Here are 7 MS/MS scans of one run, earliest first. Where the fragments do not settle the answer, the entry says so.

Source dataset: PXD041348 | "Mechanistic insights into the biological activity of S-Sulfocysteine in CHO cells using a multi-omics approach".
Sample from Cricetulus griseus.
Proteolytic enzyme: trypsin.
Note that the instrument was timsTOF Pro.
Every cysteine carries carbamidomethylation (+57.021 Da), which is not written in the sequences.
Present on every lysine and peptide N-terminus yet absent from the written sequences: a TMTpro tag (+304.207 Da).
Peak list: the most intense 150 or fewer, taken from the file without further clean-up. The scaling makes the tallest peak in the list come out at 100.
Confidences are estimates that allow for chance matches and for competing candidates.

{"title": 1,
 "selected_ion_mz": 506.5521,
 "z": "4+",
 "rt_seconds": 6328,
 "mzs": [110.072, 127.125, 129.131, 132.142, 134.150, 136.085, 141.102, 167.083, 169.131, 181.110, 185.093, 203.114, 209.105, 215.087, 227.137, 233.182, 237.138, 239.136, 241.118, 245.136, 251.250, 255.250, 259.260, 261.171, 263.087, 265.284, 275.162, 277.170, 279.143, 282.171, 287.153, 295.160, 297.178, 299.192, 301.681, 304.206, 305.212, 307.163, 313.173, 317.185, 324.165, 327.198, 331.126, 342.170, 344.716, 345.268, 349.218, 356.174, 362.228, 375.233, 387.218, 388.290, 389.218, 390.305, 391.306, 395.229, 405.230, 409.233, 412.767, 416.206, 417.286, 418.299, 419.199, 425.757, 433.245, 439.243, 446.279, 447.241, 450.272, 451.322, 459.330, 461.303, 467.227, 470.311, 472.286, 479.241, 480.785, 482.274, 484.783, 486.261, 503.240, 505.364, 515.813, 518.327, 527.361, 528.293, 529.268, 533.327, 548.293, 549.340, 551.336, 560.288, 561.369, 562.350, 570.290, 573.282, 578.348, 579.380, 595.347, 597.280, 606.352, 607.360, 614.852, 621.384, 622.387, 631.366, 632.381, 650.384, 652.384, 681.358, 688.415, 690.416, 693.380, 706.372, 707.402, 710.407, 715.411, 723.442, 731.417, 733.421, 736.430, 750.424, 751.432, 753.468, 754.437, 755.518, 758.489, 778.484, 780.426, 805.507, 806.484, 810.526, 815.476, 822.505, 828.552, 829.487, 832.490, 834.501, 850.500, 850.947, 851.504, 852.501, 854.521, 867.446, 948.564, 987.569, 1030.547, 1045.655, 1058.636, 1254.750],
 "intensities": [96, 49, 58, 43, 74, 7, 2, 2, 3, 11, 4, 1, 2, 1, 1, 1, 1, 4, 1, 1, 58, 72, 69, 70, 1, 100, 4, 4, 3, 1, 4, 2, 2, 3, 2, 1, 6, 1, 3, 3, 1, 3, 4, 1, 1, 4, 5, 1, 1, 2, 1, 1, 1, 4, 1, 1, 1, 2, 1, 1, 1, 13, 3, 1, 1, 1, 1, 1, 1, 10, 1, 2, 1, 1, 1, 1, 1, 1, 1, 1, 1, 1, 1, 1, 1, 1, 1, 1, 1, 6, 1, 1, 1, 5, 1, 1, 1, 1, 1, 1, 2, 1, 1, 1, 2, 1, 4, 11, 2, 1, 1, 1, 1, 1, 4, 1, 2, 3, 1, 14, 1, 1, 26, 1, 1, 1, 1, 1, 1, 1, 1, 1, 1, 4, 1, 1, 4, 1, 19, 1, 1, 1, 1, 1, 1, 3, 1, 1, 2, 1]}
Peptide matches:
#1 LMTTVHAITATQK - 99%
Specificity: one end was not made by the enzyme | Order taken from the database: A7-I8, T9-T11
Annotated peaks: imm(H) 110.07 | tag reporter 127.13 | tag reporter 129.13 | tag reporter 132.14 | tag reporter 134.15 | a1 390.31 | a1 M+1 391.31 | b1 418.30 | y1 451.32 | b2 549.34 | y2-H2O 561.37 | y2-NH3 562.35 | y8-H2O++ 578.35 | y2 579.38 | a3 622.39 | b3-H2O 632.38 | b3 650.38 | a4 723.44 | b4-H2O 733.42 | b4 751.43 | a5 822.51 | b5-H2O 832.49 | y5-H2O 834.50 | b5 850.50 | b5 M+1 851.50 | y5 852.50 | y6-NH3 948.56 | b6 987.57 | y9-H2O 1254.75

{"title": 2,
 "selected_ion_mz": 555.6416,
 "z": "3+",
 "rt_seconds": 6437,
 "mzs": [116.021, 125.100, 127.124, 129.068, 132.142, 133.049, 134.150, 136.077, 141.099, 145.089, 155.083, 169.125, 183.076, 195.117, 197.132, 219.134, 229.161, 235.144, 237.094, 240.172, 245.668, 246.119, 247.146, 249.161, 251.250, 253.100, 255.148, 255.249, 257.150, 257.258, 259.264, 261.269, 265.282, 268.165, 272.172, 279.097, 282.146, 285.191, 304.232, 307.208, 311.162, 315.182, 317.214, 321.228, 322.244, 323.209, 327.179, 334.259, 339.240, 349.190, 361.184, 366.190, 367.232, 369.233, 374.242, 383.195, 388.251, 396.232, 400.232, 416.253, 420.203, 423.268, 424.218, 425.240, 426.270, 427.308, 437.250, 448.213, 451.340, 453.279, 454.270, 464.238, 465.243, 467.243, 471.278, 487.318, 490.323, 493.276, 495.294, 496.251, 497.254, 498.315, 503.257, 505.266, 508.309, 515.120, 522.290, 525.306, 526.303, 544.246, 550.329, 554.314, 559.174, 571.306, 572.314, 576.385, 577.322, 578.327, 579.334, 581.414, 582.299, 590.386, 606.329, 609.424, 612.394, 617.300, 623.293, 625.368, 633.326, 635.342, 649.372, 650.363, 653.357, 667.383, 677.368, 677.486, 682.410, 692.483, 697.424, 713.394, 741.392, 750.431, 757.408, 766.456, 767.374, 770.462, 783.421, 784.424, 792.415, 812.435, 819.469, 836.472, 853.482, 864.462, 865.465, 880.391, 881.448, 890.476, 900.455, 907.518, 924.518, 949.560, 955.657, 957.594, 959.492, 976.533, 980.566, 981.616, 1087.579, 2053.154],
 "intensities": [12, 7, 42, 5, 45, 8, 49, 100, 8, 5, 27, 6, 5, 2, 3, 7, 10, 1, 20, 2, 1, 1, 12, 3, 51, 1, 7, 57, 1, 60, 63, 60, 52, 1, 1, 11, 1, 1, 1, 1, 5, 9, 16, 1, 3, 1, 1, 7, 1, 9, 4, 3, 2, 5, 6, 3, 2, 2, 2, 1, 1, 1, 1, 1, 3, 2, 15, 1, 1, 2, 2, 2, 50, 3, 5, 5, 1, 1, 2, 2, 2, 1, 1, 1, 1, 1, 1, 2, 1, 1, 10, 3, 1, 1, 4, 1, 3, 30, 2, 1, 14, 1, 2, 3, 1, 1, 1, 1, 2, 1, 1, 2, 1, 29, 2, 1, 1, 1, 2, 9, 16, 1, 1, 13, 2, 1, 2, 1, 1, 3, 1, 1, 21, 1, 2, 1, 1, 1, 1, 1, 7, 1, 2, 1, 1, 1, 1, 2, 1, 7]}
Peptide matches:
#1 CLYASVLT(-h2o)AQPR - 40%
#2 another sequence or form - 60%
Annotated peaks: tag reporter 127.12 | tag reporter 132.14 | tag reporter 134.15 | imm(Y) 136.08 | y2-NH3 255.15 | internal LT(-h2o)A 268.17 | y2 272.17 | internal VLT(-h2o)A 367.23 | y3-NH3 383.20 | y3 400.23 | a1 437.25 | b1 465.24 | a2 550.33 | b2 578.33 | b2 M+1 579.33 | y6-H2O 649.37 | y6-NH3 650.36 | y6 667.38 | a3 713.39 | b3 741.39 | y7 766.46 | b4 812.44 | y8-NH3 836.47 | y8 853.48 | b5-H2O 881.45 | y9 924.52 | y10 1087.58

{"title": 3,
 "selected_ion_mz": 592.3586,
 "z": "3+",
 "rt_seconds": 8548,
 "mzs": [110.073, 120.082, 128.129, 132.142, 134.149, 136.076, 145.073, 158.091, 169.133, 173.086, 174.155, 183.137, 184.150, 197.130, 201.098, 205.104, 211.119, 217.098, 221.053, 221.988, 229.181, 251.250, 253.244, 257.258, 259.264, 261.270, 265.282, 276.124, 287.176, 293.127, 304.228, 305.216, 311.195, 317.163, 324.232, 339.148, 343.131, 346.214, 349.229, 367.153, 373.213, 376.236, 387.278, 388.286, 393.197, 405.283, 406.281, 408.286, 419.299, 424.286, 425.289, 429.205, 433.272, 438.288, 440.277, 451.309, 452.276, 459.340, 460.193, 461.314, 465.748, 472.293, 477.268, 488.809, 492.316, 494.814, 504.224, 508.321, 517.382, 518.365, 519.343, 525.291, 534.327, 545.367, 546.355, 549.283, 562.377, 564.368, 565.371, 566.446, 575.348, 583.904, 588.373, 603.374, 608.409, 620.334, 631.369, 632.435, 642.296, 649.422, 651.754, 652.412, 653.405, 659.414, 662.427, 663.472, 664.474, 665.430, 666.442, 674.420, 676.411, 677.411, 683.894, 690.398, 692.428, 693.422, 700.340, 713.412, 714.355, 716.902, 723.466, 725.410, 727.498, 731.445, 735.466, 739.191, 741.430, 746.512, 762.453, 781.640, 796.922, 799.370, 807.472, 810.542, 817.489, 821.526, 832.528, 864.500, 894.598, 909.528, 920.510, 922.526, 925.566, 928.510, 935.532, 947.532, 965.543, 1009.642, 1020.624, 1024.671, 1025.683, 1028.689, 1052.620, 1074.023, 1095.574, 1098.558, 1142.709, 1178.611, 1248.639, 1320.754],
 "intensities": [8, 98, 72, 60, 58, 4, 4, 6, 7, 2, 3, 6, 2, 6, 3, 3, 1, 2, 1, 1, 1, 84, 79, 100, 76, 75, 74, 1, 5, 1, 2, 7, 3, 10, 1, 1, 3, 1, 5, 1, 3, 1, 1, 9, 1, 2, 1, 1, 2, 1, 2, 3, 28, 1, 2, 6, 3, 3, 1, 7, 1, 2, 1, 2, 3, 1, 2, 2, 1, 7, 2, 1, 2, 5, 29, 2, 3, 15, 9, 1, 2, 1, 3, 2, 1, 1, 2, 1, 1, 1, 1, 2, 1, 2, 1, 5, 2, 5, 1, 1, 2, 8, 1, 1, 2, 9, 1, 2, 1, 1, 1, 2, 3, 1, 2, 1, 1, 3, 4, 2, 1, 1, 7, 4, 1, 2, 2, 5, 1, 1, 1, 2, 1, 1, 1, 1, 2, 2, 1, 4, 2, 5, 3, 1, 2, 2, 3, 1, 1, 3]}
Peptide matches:
#1 QIFNGTFVKL - 75%
#2 another sequence or form - 25%
Annotated peaks: imm(F) 120.08 | tag reporter 128.13 | tag reporter 132.14 | tag reporter 134.15 | intact tag 305.22 | a1 405.28 | b1 433.27 | a2 518.37 | b2 546.36 | y3 663.47 | y3 M+1 664.47 | a3 665.43 | b3-NH3 676.41 | b3 693.42 | b4 807.47 | y4 810.54 | b5 864.50 | b6-H2O 947.53 | b6 965.54 | b7-NH3 1095.57

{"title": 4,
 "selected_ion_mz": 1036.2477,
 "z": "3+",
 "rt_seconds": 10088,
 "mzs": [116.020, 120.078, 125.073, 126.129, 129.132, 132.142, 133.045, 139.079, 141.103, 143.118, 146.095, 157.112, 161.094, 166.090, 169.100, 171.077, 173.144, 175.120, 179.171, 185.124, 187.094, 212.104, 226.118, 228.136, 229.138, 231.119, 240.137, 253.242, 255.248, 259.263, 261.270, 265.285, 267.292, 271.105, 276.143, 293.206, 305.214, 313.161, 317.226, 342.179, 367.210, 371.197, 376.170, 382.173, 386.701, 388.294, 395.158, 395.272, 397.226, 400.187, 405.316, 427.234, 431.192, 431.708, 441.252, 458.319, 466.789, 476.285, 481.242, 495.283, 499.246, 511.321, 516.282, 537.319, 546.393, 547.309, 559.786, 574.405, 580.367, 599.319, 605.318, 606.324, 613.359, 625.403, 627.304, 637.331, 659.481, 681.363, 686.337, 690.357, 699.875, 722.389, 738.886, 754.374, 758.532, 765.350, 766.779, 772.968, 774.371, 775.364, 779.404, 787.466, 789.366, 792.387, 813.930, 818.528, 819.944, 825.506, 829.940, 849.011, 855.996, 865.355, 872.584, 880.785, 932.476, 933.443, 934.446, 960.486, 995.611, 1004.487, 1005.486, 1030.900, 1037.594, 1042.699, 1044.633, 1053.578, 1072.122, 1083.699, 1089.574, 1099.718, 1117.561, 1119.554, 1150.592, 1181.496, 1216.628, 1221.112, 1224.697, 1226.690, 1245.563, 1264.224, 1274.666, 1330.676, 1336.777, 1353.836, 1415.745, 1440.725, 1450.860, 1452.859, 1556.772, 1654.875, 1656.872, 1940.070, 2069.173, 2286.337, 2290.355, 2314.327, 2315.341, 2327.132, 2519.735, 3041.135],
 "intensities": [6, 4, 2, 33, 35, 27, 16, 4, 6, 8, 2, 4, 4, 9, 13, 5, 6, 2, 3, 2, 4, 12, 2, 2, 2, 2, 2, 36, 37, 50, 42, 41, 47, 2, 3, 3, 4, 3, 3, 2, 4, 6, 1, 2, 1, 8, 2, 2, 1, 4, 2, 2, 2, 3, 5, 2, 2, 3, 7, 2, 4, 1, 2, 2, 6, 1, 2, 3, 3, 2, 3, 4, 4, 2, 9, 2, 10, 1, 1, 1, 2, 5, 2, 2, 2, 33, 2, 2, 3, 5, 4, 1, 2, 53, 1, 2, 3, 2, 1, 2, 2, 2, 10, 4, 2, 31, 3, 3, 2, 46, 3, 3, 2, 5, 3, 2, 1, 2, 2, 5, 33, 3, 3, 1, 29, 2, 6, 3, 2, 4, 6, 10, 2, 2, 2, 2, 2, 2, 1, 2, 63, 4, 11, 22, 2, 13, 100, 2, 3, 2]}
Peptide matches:
#1 NGECPAALVGGINVLLKPNTSVQF - 90%
Specificity: one end was not made by the enzyme | Order taken from the database: N1-G2, P5-A6, I12-V14, P18-F24
Annotated peaks: imm(F) 120.08 | tag reporter 126.13 | tag reporter 129.13 | tag reporter 132.14 | internal PN 212.10 | internal IN 228.14 | intact tag 305.21 | internal GGIN 342.18 | b2 476.29 | internal LK 546.39 | b3 605.32 | internal LLK 659.48 | b4 765.35 | y7-H2O 774.37 | y7-NH3 775.36 | y7 792.39 | b6 933.44 | b6 M+1 934.45 | b7 1004.49 | b7 M+1 1005.49 | a8 1089.57 | b8 1117.56 | b9 1216.63 | y8 1224.70 | b11 1330.68 | y10 1450.86 | b14 1656.87 | b17 2315.34

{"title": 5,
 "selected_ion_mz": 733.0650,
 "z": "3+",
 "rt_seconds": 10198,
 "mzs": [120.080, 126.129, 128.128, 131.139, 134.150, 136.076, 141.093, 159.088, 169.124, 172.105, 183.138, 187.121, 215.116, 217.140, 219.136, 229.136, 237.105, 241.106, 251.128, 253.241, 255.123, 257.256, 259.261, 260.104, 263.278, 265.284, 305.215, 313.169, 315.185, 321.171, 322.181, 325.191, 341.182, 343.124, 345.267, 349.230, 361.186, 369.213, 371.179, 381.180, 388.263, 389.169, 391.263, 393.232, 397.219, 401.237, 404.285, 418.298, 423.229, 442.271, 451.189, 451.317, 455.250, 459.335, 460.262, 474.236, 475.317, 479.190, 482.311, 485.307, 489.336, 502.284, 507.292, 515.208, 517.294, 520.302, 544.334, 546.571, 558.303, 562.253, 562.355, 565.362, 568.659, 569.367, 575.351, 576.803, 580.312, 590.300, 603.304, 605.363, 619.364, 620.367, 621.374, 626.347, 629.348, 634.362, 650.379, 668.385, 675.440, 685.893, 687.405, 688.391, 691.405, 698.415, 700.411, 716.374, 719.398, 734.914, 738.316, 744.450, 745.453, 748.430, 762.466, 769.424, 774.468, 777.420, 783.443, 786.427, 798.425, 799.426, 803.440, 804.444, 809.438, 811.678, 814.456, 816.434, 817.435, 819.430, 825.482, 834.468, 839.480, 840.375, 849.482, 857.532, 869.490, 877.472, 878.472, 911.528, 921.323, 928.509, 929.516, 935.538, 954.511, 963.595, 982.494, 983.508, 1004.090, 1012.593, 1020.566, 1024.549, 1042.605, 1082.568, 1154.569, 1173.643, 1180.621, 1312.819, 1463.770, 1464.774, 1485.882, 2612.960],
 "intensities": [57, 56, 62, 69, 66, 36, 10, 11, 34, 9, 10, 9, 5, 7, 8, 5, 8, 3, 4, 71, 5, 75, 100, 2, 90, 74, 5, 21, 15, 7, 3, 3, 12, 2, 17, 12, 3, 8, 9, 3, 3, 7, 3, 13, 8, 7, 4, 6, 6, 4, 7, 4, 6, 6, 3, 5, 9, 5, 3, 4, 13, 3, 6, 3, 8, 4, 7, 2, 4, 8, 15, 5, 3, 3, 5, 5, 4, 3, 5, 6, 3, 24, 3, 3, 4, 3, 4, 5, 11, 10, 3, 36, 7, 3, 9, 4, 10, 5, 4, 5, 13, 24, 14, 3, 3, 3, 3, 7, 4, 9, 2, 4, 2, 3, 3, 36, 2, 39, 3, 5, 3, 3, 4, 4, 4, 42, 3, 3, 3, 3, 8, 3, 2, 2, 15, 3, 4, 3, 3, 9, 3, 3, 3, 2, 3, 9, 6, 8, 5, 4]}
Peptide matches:
#1 LAMQEFMILPVGAS(-h2o)TFR - 75%
#2 LAMQEFMILPVGAST(-h2o)FR - 10%
#3 another sequence or form - 15%
Too few site-determining ions to place the modification firmly.
Annotated peaks (best match): imm(F) 120.08 | tag reporter 126.13 | tag reporter 128.13 | tag reporter 131.14 | tag reporter 134.15 | intact tag 305.22 | y2 322.18 | b1 418.30 | y3 423.23 | y4-H2O 474.24 | b2 489.34 | b3 620.37 | b3 M+1 621.37 | y13-H2O++ 716.37 | b4 748.43 | y8-H2O 798.43 | y8 816.43 | y8 M+1 817.44 | a5 849.48 | b5 877.47 | b5 M+1 878.47 | y9 929.52 | b6 1024.55 | y10 1042.61 | y11 1173.64

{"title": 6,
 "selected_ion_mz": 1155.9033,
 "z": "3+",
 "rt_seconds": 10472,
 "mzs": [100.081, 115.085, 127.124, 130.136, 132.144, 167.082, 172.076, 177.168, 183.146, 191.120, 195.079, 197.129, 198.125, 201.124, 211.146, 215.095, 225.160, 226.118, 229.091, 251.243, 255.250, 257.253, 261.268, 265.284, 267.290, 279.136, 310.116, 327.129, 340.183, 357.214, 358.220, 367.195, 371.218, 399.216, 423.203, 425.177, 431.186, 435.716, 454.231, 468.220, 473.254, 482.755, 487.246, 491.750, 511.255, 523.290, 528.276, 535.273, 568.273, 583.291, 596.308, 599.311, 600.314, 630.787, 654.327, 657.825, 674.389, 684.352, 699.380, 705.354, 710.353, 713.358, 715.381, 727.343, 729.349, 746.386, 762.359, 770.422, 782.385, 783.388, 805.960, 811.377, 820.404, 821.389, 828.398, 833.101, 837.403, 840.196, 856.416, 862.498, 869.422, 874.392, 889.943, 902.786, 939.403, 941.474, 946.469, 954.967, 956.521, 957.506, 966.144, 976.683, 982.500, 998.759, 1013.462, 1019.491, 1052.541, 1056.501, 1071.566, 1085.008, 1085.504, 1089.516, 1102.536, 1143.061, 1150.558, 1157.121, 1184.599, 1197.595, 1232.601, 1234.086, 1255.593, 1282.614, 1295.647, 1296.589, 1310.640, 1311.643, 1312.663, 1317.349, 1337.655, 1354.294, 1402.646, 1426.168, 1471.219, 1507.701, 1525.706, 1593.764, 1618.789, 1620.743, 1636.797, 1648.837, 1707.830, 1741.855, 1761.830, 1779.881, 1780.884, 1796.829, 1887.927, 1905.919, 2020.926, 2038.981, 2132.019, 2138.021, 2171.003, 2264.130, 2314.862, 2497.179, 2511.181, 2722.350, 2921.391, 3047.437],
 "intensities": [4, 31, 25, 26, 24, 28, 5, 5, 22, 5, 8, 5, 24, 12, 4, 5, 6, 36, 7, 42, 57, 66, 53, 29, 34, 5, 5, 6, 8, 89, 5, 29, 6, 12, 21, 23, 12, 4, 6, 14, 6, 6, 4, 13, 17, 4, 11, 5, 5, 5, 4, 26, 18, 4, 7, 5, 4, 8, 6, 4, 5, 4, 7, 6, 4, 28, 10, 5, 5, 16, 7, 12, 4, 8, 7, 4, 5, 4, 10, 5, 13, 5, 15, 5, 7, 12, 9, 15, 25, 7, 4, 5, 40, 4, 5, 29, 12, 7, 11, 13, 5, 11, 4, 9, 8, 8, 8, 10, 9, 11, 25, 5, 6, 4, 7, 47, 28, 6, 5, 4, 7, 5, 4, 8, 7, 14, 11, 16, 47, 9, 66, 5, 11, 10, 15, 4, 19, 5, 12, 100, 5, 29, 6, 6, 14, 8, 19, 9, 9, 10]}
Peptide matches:
#1 SMMQSLSQNPDLAAQMMLNNPLFAGNPQL - 90%
Specificity: one end was not made by the enzyme | Order taken from the database: S1-M2, S7-Q8, P10-L12, A14-L18, P21-L22, G25-N26, P27-L29
Annotated peaks: tag reporter 127.12 | tag reporter 130.14 | tag reporter 132.14 | internal NPD 327.13 | y3-NH3 340.18 | y3 357.21 | y3 M+1 358.22 | y4-NH3 454.23 | y5-NH3 511.26 | b2 523.29 | y5 528.28 | internal PDLAAQ 596.31 | y6 599.31 | internal PLFAGN 600.31 | b3 654.33 | y7-NH3 729.35 | y7 746.39 | b4 782.39 | b5 869.42 | y9 956.52 | b6 982.50 | y11 1184.60 | b8 1197.60 | b9 1311.64 | b12-H2O 1618.79 | b12 1636.80 | b13 1707.83 | y16-NH3 1741.86 | b14-NH3 1761.83 | b16-NH3 2020.93 | y20-NH3 2138.02 | b24-NH3 2921.39

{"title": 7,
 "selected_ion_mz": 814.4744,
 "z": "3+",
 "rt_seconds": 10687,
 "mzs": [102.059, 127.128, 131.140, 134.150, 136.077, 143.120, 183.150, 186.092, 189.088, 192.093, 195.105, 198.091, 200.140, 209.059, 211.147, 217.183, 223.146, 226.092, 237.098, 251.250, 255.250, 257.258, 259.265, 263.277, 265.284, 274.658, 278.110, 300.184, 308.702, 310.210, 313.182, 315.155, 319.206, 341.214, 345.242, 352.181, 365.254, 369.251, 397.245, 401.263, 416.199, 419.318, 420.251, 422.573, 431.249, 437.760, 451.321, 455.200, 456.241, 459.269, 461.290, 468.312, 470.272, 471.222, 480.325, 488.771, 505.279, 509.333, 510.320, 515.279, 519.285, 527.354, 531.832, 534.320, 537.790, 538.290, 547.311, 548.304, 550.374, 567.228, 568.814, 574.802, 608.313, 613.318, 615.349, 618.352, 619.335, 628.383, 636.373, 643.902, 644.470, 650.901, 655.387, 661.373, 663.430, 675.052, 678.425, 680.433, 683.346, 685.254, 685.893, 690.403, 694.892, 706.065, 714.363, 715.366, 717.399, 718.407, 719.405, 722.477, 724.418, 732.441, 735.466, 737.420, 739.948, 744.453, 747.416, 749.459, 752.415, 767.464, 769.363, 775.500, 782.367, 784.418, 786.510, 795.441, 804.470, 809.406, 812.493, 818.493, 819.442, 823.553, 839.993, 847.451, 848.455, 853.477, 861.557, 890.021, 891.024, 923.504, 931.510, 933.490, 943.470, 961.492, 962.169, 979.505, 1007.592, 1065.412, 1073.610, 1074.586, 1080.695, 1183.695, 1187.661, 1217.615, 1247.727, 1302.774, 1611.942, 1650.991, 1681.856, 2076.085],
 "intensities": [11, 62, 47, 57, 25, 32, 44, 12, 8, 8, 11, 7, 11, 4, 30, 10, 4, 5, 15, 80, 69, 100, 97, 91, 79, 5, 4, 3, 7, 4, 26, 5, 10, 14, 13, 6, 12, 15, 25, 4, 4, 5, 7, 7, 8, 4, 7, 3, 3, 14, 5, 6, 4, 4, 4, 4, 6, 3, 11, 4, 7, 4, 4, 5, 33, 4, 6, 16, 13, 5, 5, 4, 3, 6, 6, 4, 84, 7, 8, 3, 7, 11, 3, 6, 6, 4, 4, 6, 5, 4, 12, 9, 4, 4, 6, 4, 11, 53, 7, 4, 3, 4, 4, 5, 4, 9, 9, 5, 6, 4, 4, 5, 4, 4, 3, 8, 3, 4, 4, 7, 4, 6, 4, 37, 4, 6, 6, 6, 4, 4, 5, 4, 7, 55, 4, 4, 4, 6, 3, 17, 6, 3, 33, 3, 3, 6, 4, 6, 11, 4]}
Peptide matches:
#1 DQAVENILLSPLVVASSLGLV - 90%
Specificity: one end was not made by the enzyme | Order taken from the database: D1-Q2, L9-V21
Annotated peaks: tag reporter 127.13 | tag reporter 131.14 | tag reporter 134.15 | b2 548.30 | b3 619.34 | b4 718.41 | b4 M+1 719.41 | b5 847.45 | b5 M+1 848.46 | b6 961.49 | b7 1074.59 | b8 1187.66